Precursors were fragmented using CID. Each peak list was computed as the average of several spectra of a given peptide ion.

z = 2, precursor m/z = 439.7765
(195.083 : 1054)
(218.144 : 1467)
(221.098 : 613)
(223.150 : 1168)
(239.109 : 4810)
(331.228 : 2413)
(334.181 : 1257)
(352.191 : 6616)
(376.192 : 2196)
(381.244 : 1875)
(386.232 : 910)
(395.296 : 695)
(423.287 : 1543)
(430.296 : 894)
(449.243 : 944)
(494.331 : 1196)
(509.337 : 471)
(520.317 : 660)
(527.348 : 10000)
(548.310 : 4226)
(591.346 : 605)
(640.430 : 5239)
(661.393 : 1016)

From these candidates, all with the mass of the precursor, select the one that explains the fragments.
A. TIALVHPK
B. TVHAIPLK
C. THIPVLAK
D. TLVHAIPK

C, which is THIPVLAK.

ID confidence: 99%
Peak annotations: [(218.144, "y2"), (221.098, "b2-18"), (239.109, "b2"), (331.228, "y3"), (334.181, "b3-18"), (352.191, "b3"), (381.244, "PVLA internal"), (423.287, "IPVL internal"), (430.296, "y4"), (449.243, "b4"), (520.317, "a5"), (527.348, "y5"), (548.310, "b5"), (640.430, "y6"), (661.393, "b6")]